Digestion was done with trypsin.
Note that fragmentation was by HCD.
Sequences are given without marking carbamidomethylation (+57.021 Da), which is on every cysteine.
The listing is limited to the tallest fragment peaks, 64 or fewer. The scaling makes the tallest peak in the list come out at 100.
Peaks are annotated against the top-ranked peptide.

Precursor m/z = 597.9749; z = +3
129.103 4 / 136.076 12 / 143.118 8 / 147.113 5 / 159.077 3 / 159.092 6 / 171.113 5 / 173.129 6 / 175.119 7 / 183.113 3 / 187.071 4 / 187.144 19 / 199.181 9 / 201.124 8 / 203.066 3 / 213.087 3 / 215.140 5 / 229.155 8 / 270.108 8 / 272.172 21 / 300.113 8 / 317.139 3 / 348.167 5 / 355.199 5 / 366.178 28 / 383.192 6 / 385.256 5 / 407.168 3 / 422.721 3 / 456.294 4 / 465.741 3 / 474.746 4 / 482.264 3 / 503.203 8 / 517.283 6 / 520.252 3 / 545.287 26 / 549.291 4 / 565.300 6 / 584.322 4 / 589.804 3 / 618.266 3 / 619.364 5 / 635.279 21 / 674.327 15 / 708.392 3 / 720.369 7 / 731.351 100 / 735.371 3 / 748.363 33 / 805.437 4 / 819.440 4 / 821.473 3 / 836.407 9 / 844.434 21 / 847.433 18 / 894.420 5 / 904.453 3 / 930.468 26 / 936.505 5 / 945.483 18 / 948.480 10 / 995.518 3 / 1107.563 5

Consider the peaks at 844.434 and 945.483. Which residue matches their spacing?
Gap 101.049: threonine (T), residue mass 101.048.

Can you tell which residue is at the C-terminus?
L/I, leucine or isoleucine.

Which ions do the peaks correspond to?
internal IG-CO 143.118, internal GE-CO 159.077, internal IG 171.113, internal GE 187.071, internal TI-CO 187.144, a2 201.124, internal TI 215.140, y2 229.155, internal PGD 270.108, internal CR 317.139, b3-H2O 348.167, b3 366.178, internal PGDL 383.192, y3 385.256, internal HPGD 407.168, y7^2 422.721, b9-H2O^2 465.741, b9^2 474.746, internal PGDLV 482.264, internal GECR 503.203, b5 520.252, y4 545.287, b6 635.279, y5 674.327, a7 720.369, y6 731.351, b7 748.363, a8 819.440, y7 844.434, b8 847.433, b9-H2O 930.468, y8 945.483, b9 948.480

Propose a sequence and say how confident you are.
DIHPGDLVTIGECRPL
Probability correct: 99%